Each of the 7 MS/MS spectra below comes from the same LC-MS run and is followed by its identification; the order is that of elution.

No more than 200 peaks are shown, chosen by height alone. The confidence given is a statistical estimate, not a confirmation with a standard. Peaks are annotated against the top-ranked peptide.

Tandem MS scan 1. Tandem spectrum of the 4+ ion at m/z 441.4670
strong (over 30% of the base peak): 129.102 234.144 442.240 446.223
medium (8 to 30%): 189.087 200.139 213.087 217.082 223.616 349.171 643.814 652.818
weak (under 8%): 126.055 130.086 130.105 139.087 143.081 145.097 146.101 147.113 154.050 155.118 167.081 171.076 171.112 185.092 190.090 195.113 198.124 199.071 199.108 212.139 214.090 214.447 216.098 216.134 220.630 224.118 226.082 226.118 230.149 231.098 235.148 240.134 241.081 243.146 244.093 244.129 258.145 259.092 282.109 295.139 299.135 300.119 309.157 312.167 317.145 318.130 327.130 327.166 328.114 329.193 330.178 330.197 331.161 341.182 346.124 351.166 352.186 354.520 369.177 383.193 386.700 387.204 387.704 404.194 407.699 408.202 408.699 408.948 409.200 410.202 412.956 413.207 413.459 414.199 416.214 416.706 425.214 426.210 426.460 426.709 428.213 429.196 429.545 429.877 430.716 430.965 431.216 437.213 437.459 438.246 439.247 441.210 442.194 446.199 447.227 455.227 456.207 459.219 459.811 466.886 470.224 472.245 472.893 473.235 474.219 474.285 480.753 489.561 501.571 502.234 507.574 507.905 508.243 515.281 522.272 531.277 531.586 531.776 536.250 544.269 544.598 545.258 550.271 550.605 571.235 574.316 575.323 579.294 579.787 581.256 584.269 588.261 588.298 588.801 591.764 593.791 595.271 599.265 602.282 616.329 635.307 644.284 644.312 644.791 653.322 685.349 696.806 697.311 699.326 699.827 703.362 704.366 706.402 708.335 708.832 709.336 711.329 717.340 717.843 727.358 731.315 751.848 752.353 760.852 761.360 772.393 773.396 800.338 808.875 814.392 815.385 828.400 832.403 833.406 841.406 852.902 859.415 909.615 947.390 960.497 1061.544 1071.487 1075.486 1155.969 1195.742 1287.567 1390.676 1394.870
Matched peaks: 147.113 (y1 +K) | 234.144 (y2 +S) | 349.171 (y3 +D) | 446.223 (y4 +P) | 223.616 (y4^2) | 574.316 (y5 +K) | 703.362 (y6 +E) | 352.186 (y6^2) | 832.403 (y7 +E) | 416.706 (y7^2) | 960.497 (y8 +K) | 480.753 (y8^2) | 1061.544 (y9 +T) | 531.277 (y9^2) | 354.520 (y9^3) | 588.298 (y10^2 +N) | 652.818 (y11^2 +E) | 717.340 (y12^2 +E) | 760.852 (y13^2 +S) | 507.574 (y13^3) | 550.271 (y14^3 +K) | 412.956 (y14^4) | 243.146 (b2 +[Carbamyl]-AK) | 330.178 (b3 +S) | 459.219 (b4 +E) | 588.261 (b5 +E) | 595.271 (b10^2) | 808.875 (b14^2) | 129.102 (y1-H2O) | 130.086 (y1-NH3) | 216.134 (y2-H2O) | 331.161 (y3-H2O) | 428.213 (y4-H2O) | 429.196 (y4-NH3) | 685.349 (y6-H2O) | 814.392 (y7-H2O) | 407.699 (y7-H2O^2) | 522.272 (y9-H2O^2) | 579.294 (y10-H2O^2) | 579.787 (y10-NH3^2) | 643.814 (y11-H2O^2) | 708.335 (y12-H2O^2) | 751.848 (y13-H2O^2) | 226.118 (b2-NH3) | 312.167 (b3-H2O) | 571.235 (b5-NH3) | 699.326 (b12-NH3^2) | 437.213 (p-NH3^4) | 282.109 (internal-PDS-H2O) | 300.119 (internal-PDS) | 328.114 (internal-SEE-H2O) | 341.182 (internal-KPD) | 346.124 (internal-SEE) | 470.224 (internal-EKPD) | 473.235 (internal-ENTK) | 474.219 (internal-KSEE) | 515.281 (internal-KEEK) | 130.105 (y1-H2O M+1) | 224.118 (y4^2 M+1) | 235.148 (y2 M+1) | 408.202 (y7-H2O^2 M+1) | 413.207 (y14^4 M+1) | 413.459 (y14^4 M+2) | 437.459 (p-NH3^4 M+1) | 447.227 (y4 M+1) | 507.905 (y13^3 M+1) | 508.243 (y13^3 M+2) | 531.776 (y9^2 M+1) | 550.605 (y14^3 M+1) | 575.323 (y5 M+1) | 588.801 (y10^2 M+1) | 644.312 (y11-H2O^2 M+1) | 653.322 (y11^2 M+1) | 699.827 (b12-NH3^2 M+1) | 704.366 (y6 M+1) | 708.832 (y12-H2O^2 M+1) | 709.336 (y12-H2O^2 M+2) | 717.843 (y12^2 M+1) | 752.353 (y13-H2O^2 M+1) | 833.406 (y7 M+1)
ID: [Carbamyl]-AKSEENTKEEKPDSK
P(correct): 0.99

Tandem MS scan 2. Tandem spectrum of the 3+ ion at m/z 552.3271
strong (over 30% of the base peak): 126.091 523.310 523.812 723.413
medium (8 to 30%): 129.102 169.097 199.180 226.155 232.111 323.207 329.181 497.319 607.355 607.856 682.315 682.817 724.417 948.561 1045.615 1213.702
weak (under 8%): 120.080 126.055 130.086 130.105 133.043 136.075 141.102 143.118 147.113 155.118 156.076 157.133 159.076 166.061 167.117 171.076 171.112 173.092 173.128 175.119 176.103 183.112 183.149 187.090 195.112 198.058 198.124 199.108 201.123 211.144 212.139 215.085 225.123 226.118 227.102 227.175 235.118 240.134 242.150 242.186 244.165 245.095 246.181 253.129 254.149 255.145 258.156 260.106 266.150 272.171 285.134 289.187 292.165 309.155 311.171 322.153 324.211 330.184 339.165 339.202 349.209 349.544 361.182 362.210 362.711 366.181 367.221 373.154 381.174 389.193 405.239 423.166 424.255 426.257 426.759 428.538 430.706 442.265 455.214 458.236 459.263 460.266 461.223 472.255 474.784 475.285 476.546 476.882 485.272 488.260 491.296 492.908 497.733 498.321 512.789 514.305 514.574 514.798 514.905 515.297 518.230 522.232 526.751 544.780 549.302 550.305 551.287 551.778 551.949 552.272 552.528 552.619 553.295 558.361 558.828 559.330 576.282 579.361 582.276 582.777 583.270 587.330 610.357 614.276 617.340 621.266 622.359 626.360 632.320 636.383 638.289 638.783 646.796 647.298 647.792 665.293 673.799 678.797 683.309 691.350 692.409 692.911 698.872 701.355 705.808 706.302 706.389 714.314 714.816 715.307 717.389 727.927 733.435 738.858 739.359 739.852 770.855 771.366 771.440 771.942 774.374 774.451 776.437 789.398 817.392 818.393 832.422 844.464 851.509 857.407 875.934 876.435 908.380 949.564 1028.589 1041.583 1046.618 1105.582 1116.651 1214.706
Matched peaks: 147.113 (y1 +K) | 244.165 (y2 +P) | 497.319 (y4 +PR) | 626.360 (y5 +E) | 723.413 (y6 +P) | 362.210 (y6^2) | 851.509 (y7 +K) | 426.257 (y7^2) | 948.561 (y8 +P) | 474.784 (y8^2) | 1045.615 (y9 +P) | 523.310 (y9^2) | 1116.651 (y10 +A) | 558.828 (y10^2) | 1213.702 (y11 +P) | 607.355 (y11^2) | 692.409 (y12^2 +K[Acetyl]) | 727.927 (y13^2 +A) | 771.440 (y14^2 +S) | 201.123 (b2 +LS) | 442.265 (b4 +AK[Acetyl]) | 610.357 (b6 +PA) | 129.102 (y1-H2O) | 130.086 (y1-NH3) | 226.155 (y2-H2O) | 706.389 (y6-NH3) | 1028.589 (y9-NH3) | 514.305 (y9-H2O^2) | 514.798 (y9-NH3^2) | 183.112 (b2-H2O) | 254.149 (b3-H2O) | 424.255 (b4-H2O) | 173.128 (a2) | 141.102 (internal-PA-CO) | 159.076 (internal-SA) | 167.117 (internal-PP-CO) | 169.097 (internal-PA) | 195.112 (internal-PP) | 199.108 (internal-PE-CO) | 227.102 (internal-PE) | 242.150 (internal-AK[Acetyl]) | 266.150 (internal-PAP) | 311.171 (internal-SAK[Acetyl]-H2O) | 323.207 (internal-PPK) | 329.181 (internal-SAK[Acetyl]) | 339.202 (internal-AK[Acetyl]P) | 491.296 (internal-PAPPK) | 549.302 (internal-PPKPE) | 126.091 (imm. K(ac)-NH3) | 143.118 (imm. K(ac)) | 130.105 (y1-H2O M+1) | 324.211 (internal-PPK M+1) | 330.184 (internal-SAK[Acetyl] M+1) | 362.711 (y6^2 M+1) | 426.759 (y7^2 M+1) | 475.285 (y8^2 M+1) | 498.321 (y4 M+1) | 515.297 (y9-NH3^2 M+1) | 523.812 (y9^2 M+1) | 550.305 (internal-PPKPE M+1) | 559.330 (y10^2 M+1) | 607.856 (y11^2 M+1) | 692.911 (y12^2 M+1) | 724.417 (y6 M+1) | 771.942 (y14^2 M+1) | 949.564 (y8 M+1) | 1046.618 (y9 M+1) | 1214.706 (y11 M+1)
ID: LSAK[Acetyl]PAPPKPEPRPK
P(correct): 0.95

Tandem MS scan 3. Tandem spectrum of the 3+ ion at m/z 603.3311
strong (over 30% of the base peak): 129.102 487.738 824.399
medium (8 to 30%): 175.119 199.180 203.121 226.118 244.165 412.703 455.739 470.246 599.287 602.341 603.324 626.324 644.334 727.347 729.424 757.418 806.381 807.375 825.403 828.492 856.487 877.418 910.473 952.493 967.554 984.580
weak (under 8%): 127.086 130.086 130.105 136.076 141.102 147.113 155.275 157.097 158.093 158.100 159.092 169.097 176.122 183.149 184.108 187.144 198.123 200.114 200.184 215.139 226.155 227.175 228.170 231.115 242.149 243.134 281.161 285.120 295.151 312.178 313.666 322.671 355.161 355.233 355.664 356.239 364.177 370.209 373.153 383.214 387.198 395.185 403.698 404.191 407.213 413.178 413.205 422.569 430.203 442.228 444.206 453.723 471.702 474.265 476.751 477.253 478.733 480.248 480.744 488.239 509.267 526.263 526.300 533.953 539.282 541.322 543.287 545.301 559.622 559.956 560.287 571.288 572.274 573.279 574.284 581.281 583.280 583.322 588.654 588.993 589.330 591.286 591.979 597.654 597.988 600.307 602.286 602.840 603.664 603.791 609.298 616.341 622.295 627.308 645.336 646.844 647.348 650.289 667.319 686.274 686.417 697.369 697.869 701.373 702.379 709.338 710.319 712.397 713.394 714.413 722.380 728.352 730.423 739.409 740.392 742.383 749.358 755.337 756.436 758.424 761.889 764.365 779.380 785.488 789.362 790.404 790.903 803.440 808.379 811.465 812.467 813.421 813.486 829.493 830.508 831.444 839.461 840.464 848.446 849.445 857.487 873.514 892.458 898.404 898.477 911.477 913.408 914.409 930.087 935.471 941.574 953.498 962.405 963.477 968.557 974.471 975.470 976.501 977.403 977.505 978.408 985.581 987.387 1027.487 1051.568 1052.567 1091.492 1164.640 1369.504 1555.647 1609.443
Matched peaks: 175.119 (y1 +R) | 312.178 (y2 +H) | 383.214 (y3 +A) | 470.246 (y4 +S) | 599.287 (y5 +E) | 727.347 (y6 +Q) | 364.177 (y6^2) | 824.399 (y7 +P) | 412.703 (y7^2) | 952.493 (y8 +K) | 476.751 (y8^2) | 1051.568 (y9 +V) | 1164.640 (y10 +I) | 200.114 (b1 +[Carbamyl]-R) | 430.203 (b3 +TE) | 543.287 (b4 +I) | 644.334 (b5 +T) | 322.671 (b5^2) | 757.418 (b6 +I) | 856.487 (b7 +V) | 984.580 (b8 +K) | 541.322 (b9^2 +P) | 713.394 (b12^2 +QES) | 158.093 (y1-NH3) | 295.151 (y2-NH3) | 581.281 (y5-H2O) | 709.338 (y6-H2O) | 710.319 (y6-NH3) | 355.664 (y6-NH3^2) | 806.381 (y7-H2O) | 403.698 (y7-H2O^2) | 404.191 (y7-NH3^2) | 935.471 (y8-NH3) | 413.178 (b3-NH3) | 526.263 (b4-NH3) | 626.324 (b5-H2O) | 627.308 (b5-NH3) | 313.666 (b5-H2O^2) | 739.409 (b6-H2O) | 740.392 (b6-NH3) | 370.209 (b6-H2O^2) | 839.461 (b7-NH3) | 967.554 (b8-NH3) | 616.341 (a5) | 729.424 (a6) | 828.492 (a7) | 597.654 (p-NH3^3) | 187.144 (internal-IT-CO) | 198.123 (internal-PQ-CO) | 215.139 (internal-IT) | 226.118 (internal-PQ) | 226.155 (internal-KP) | 228.170 (internal-VK) | 243.134 (internal-EI) | 355.161 (internal-PQE) | 650.289 (internal-PQESAH) | 176.122 (y1 M+1) | 413.205 (y7^2 M+1) | 477.253 (y8^2 M+1) | 597.988 (p-NH3^3 M+1) | 645.336 (b5 M+1) | 728.352 (y6 M+1) | 730.423 (a6 M+1) | 758.424 (b6 M+1) | 825.403 (y7 M+1) | 829.493 (a7 M+1) | 840.464 (b7-NH3 M+1) | 857.487 (b7 M+1) | 953.498 (y8 M+1) | 968.557 (b8-NH3 M+1) | 985.581 (b8 M+1) | 1052.567 (y9 M+1)
ID: [Carbamyl]-RTEITIVKPQESAHR
P(correct): 0.99

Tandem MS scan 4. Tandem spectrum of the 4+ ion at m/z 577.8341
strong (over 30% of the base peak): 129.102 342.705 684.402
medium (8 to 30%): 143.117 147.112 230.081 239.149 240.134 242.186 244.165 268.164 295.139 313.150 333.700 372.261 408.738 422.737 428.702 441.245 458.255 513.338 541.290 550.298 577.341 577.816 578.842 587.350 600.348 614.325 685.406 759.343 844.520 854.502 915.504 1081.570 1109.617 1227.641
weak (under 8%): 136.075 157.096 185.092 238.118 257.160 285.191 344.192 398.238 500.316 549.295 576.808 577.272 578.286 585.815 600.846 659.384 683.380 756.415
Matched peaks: 147.112 (y1 +K) | 244.165 (y2 +P) | 372.261 (y3 +K) | 500.316 (y4 +Q) | 587.350 (y5 +S) | 684.402 (y6 +P) | 342.705 (y6^2) | 854.502 (y8 +GL) | 1109.617 (y11 +PSA) | 683.380 (y14^2 +GQA) | 915.504 (y18^2) | 157.096 (b1 +[Carbamyl]-L) | 285.191 (b2 +K) | 600.348 (b11^2) | 756.415 (b15^2) | 333.700 (y6-H2O^2) | 268.164 (b2-NH3) | 129.102 (a1) | 185.092 (internal-PS) | 257.160 (internal-QK) | 295.139 (internal-PSQ-H2O) | 313.150 (internal-PSQ) | 344.192 (internal-SQK) | 441.245 (internal-PSQK) | 659.384 (internal-PPTLIH) | 600.846 (b11^2 M+1) | 685.406 (y6 M+1)
ID: [Carbamyl]-LKPPTLIHGQAPSAGLPSQKPK
P(correct): 0.99

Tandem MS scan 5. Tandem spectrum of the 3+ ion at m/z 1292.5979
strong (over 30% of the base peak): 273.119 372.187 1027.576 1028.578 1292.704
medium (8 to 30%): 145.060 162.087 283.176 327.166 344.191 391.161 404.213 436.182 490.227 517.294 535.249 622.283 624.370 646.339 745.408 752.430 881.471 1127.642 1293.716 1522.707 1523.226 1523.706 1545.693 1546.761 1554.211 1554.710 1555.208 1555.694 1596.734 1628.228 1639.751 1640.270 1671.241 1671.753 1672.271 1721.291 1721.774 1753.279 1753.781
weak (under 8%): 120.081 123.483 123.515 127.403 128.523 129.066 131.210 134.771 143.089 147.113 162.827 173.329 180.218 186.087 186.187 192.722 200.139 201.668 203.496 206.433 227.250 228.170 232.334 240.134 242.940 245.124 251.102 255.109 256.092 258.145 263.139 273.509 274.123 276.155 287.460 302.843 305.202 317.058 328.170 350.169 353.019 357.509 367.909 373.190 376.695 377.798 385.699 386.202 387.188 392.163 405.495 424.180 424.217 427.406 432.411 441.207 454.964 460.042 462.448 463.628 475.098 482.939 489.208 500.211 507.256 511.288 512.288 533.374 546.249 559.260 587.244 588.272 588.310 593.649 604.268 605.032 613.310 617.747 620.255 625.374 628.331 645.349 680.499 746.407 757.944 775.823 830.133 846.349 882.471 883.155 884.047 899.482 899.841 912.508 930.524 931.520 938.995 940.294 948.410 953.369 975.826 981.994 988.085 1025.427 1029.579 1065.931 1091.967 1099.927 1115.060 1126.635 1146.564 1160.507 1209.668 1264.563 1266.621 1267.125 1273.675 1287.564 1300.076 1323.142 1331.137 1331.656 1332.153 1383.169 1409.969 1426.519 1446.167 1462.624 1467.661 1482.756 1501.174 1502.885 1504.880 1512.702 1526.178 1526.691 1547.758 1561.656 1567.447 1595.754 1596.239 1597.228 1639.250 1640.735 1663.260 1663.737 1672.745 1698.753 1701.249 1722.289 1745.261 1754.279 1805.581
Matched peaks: 147.113 (y1 +K) | 276.155 (y2 +E) | 404.213 (y3 +Q) | 517.294 (y4 +L) | 646.339 (y5 +E) | 745.408 (y6 +V) | 930.524 (y8 +GK) | 1027.576 (y9 +P) | 1126.635 (y10 +V) | 1273.675 (y11 +M[Oxidation]) | 1546.761 (y14 +GSE) | 981.994 (y18^2) | 1266.621 (y24^2) | 1331.137 (y25^2 +E) | 1554.211 (y29^2) | 1671.241 (y31^2 +SF) | 145.060 (b2 +SG) | 273.119 (b3 +Q) | 372.187 (b4 +V) | 535.249 (b5 +Y) | 622.283 (b6 +S) | 258.145 (y2-H2O) | 386.202 (y3-H2O) | 387.188 (y3-NH3) | 628.331 (y5-H2O) | 912.508 (y8-H2O) | 1545.693 (y29-NH3^2) | 255.109 (b3-H2O) | 256.092 (b3-NH3) | 604.268 (b6-H2O) | 948.410 (b18-H2O^2) | 1091.967 (b21-H2O^2) | 245.124 (a3) | 344.191 (a4) | 507.256 (a5) | 129.066 (internal-GA) | 186.087 (internal-GQ) | 228.170 (internal-KV) | 251.102 (internal-YS) | 263.139 (internal-VY) | 283.176 (internal-PGK) | 350.169 (internal-VYS) | 511.288 (internal-PGKVE) | 624.370 (internal-PGKVEL) | 120.081 (imm. F) | 274.123 (b3 M+1) | 373.190 (b4 M+1) | 512.288 (internal-PGKVE M+1) | 625.374 (internal-PGKVEL M+1) | 746.407 (y6 M+1) | 931.520 (y8 M+1) | 1028.578 (y9 M+1) | 1029.579 (y9 M+2) | 1267.125 (y24^2 M+1) | 1547.758 (y14 M+1) | 1554.710 (y29^2 M+1) | 1555.208 (y29^2 M+2) | 1671.753 (y31^2 M+1)
ID: SGQVYSFGC[Carbamidomethyl]NDEGALGRDTSVEGSEM[Oxidation]VPGKVELQEK
P(correct): 0.99

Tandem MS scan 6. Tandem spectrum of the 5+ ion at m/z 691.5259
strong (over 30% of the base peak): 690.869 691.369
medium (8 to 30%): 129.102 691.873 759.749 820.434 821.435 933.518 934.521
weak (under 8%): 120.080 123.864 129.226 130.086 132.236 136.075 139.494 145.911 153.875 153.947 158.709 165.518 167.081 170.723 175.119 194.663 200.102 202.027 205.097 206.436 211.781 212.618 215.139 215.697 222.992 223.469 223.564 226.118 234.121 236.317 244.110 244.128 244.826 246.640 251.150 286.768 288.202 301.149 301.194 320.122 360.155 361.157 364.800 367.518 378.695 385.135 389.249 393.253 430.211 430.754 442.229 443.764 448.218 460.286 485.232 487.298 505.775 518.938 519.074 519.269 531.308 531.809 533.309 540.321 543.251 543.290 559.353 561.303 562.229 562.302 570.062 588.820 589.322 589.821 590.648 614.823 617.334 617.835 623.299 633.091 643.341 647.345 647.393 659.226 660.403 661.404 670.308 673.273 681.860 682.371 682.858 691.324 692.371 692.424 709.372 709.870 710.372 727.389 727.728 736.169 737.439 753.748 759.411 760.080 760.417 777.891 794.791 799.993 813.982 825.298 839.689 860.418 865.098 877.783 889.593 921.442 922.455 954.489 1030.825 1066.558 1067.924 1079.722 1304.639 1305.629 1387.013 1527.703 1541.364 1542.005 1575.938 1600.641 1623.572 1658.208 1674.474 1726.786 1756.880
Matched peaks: 175.119 (y1 +R) | 288.202 (y2 +L) | 389.249 (y3 +T) | 460.286 (y4 +A) | 559.353 (y5 +V) | 660.403 (y6 +T) | 820.434 (y7 +C[Carbamidomethyl]) | 933.518 (y8 +L) | 531.308 (y9^2 +K) | 588.820 (y10^2 +D) | 617.334 (y11^2 +G) | 681.860 (y12-H2O^2) | 301.149 (internal-GDK) | 320.122 (internal-FGD) | 448.218 (internal-FGDK) | 120.080 (imm. F) | 531.809 (y9^2 M+1) | 589.322 (y10^2 M+1) | 589.821 (y10^2 M+2) | 661.404 (y6 M+1) | 821.435 (y7 M+1) | 934.521 (y8 M+1)
ID: [Acetyl]-TC[Carbamidomethyl]VADESAENC[Carbamidomethyl]DKSLHTLFGDKLC[Carbamidomethyl]TVATLR
P(correct): 0.90

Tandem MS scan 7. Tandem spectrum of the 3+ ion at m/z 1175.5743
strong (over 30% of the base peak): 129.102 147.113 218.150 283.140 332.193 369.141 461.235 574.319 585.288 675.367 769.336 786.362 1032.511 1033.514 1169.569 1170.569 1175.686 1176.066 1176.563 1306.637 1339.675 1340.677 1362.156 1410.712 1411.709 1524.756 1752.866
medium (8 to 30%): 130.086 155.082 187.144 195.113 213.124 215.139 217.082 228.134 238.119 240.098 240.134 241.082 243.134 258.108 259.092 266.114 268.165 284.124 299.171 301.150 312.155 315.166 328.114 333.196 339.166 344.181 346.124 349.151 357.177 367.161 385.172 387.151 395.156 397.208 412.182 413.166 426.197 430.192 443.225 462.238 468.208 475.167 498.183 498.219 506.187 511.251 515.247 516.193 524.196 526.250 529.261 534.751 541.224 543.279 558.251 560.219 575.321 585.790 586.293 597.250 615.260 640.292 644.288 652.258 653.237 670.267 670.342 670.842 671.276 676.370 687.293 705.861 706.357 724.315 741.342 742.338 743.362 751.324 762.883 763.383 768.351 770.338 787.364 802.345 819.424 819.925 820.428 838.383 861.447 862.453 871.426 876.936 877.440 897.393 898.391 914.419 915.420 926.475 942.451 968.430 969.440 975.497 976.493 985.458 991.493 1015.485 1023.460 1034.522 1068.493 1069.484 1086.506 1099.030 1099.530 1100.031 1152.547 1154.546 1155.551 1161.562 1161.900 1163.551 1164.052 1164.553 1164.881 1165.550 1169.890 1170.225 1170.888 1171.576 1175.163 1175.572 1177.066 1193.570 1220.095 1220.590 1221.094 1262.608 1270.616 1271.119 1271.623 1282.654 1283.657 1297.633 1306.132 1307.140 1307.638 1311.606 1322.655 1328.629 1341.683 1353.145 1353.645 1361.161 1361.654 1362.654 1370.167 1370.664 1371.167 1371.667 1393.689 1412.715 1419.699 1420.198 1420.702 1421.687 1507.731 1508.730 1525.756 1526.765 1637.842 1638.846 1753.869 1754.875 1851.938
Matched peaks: 147.113 (y1 +K) | 218.150 (y2 +A) | 332.193 (y3 +N) | 461.235 (y4 +E) | 574.319 (y5 +L) | 675.367 (y6 +T) | 861.447 (y7 +W) | 975.497 (y8 +N) | 1032.511 (y9 +G) | 1169.569 (y10 +H) | 585.288 (y10^2) | 1282.654 (y11 +L) | 1339.675 (y12 +G) | 670.342 (y12^2) | 1410.712 (y13 +A) | 705.861 (y13^2) | 1524.756 (y14 +N) | 762.883 (y14^2) | 1637.842 (y15 +L) | 819.424 (y15^2) | 1752.866 (y16 +D) | 876.936 (y16^2) | 1851.938 (y17 +V) | 926.475 (y17^2) | 1099.030 (y20^2 +SEE) | 1163.551 (y21^2 +E) | 1220.095 (y22^2 +L) | 1270.616 (y23^2 +T) | 1306.132 (y24^2 +A) | 1370.167 (y25^2 +Q) | 1419.699 (y26^2 +V) | 301.150 (b2 +[Carbamyl]-KE) | 430.192 (b3 +E) | 558.251 (b4 +Q) | 687.293 (b5 +E) | 786.362 (b6 +V) | 914.419 (b7 +Q) | 985.458 (b8 +A) | 1086.506 (b9 +T) | 1328.629 (b11 +LE) | 129.102 (y1-H2O) | 130.086 (y1-NH3) | 315.166 (y3-NH3) | 443.225 (y4-H2O) | 1015.485 (y9-NH3) | 1152.547 (y10-NH3) | 1322.655 (y12-NH3) | 1393.689 (y13-NH3) | 1507.731 (y14-NH3) | 1154.546 (y21-H2O^2) | 1297.633 (y24-NH3^2) | 1361.161 (y25-H2O^2) | 1361.654 (y25-NH3^2) | 283.140 (b2-H2O) | 284.124 (b2-NH3) | 412.182 (b3-H2O) | 413.166 (b3-NH3) | 541.224 (b4-NH3) | 670.267 (b5-NH3) | 768.351 (b6-H2O) | 769.336 (b6-NH3) | 385.172 (b6-NH3^2) | 897.393 (b7-NH3) | 968.430 (b8-NH3) | 1068.493 (b9-H2O) | 1069.484 (b9-NH3) | 534.751 (b9-H2O^2) | 1311.606 (b11-NH3) | 1175.572 (p^3) | 187.144 (internal-TL-CO) | 215.139 (internal-TL) | 217.082 (internal-ES) | 228.134 (internal-VQ) | 240.098 (internal-EQ-H2O) | 241.082 (internal-EE-H2O) | 243.134 (internal-LE) | 258.108 (internal-EQ) | 259.092 (internal-EE) | 299.171 (internal-VQA) | 328.114 (internal-ESE-H2O) | 339.166 (internal-QEV-H2O) | 344.181 (internal-TLE) | 346.124 (internal-ESE) | 357.177 (internal-QEV) | 369.141 (internal-EEQ-H2O) | 387.151 (internal-EEQ) | 475.167 (internal-ESEE) | 516.193 (internal-EEQE) | 333.196 (y3 M+1) | 462.238 (y4 M+1) | 575.321 (y5 M+1) | 585.790 (y10^2 M+1) | 586.293 (y10^2 M+2) | 670.842 (y12^2 M+1) | 671.276 (b5-NH3 M+1) | 676.370 (y6 M+1) | 706.357 (y13^2 M+1) | 763.383 (y14^2 M+1) | 770.338 (b6-NH3 M+1) | 787.364 (b6 M+1) | 819.925 (y15^2 M+1) | 820.428 (y15^2 M+2) | 862.453 (y7 M+1) | 877.440 (y16^2 M+1) | 898.391 (b7-NH3 M+1) | 915.420 (b7 M+1) | 969.440 (b8-NH3 M+1) | 976.493 (y8 M+1) | 1033.514 (y9 M+1) | 1034.522 (y9 M+2) | 1099.530 (y20^2 M+1) | 1100.031 (y20^2 M+2) | 1164.052 (y21^2 M+1) | 1164.553 (y21^2 M+2) | 1170.569 (y10 M+1) | 1171.576 (y10 M+2) | 1220.590 (y22^2 M+1) | 1221.094 (y22^2 M+2) | 1271.119 (y23^2 M+1) | 1271.623 (y23^2 M+2) | 1283.657 (y11 M+1) | 1306.637 (y24^2 M+1) | 1307.140 (y24^2 M+2) | 1307.638 (y24^2 M+3) | 1340.677 (y12 M+1) | 1341.683 (y12 M+2) | 1362.156 (y25-NH3^2 M+1) | 1362.654 (y25-NH3^2 M+2) | 1370.664 (y25^2 M+1) | 1371.167 (y25^2 M+2) | 1371.667 (y25^2 M+3) | 1411.709 (y13 M+1) | 1412.715 (y13 M+2) | 1420.198 (y26^2 M+1) | 1420.702 (y26^2 M+2) | 1508.730 (y14-NH3 M+1) | 1525.756 (y14 M+1) | 1526.765 (y14 M+2) | 1638.846 (y15 M+1) | 1753.869 (y16 M+1) | 1754.875 (y16 M+2)
ID: [Carbamyl]-KEEQEVQATLESEEVDLNAGLHGNWTLENAK
P(correct): 0.99

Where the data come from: The sample under study is from Homo sapiens. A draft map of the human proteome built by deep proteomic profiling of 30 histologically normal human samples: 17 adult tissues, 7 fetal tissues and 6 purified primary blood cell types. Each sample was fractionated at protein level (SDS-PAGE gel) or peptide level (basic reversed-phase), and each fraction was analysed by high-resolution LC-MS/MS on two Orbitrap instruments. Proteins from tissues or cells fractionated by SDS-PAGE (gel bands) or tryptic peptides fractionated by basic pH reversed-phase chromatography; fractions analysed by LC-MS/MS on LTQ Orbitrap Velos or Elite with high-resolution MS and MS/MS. The sample: clinical group: histologically normal; time: fetal; material: testis; extract: basic reversed-phase peptide fractionation; method: basic reversed-phase fractionation, LTQ Orbitrap Elite; fraction: 23. The digest was prepared with trypsin. Fragmentation method: HCD.